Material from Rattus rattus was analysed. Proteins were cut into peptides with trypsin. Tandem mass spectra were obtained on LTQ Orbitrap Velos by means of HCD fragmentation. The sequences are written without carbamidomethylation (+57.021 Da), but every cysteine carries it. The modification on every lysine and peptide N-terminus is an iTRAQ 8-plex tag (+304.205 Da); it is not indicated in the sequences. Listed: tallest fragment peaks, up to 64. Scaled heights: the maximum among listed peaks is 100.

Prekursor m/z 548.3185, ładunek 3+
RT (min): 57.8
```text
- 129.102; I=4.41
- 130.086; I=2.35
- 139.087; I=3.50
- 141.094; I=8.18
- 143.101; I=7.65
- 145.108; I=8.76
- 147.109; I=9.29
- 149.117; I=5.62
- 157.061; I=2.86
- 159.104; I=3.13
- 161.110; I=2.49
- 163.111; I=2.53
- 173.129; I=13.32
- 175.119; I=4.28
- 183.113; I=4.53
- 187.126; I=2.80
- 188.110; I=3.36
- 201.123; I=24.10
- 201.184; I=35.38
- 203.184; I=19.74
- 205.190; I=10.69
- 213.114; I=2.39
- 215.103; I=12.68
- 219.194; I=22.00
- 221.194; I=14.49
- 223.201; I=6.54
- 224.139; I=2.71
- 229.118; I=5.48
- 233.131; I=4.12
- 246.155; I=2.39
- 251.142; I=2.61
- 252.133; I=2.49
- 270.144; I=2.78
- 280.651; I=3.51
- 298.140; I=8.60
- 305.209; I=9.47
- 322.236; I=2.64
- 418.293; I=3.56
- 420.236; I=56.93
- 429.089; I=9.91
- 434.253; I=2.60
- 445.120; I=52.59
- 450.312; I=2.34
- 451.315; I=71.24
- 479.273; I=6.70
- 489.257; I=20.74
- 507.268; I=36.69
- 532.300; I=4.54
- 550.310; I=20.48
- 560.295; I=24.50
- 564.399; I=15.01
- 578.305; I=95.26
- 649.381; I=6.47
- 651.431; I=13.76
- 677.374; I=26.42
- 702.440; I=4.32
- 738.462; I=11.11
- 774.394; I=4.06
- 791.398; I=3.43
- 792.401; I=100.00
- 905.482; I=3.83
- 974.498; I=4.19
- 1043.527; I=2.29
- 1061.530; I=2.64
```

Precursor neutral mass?
1641.934 Da; that is (m/z − 1.00728) times 3.

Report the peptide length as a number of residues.
Residue count: 10.

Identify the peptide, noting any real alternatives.
1) DSAVDLSSLK (99%)

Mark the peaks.
451.315 = y1; 564.399 = y2; 651.431 = y3; 738.462 = y4; 420.236 = b1; 507.268 = b2; 578.305 = b3; 677.374 = b4; 792.401 = b5; 905.482 = b6; 489.257 = b2-H2O; 560.295 = b3-H2O; 774.394 = b5-H2O; 974.498 = b7-H2O; 1061.530 = b8-H2O; 479.273 = a2; 550.310 = a3; 649.381 = a4; 173.129 = internal-LS-CO; 183.113 = internal-LS-H2O; 201.123 = internal-LS; 215.103 = internal-VD; 229.118 = internal-DL; 305.209 = tag ion

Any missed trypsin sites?
No missed sites.

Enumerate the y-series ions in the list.
y1, y2, y3 and y4.

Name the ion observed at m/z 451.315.
The annotation at m/z 451.315 is y1, which stands for the last residue (K), charge 1+.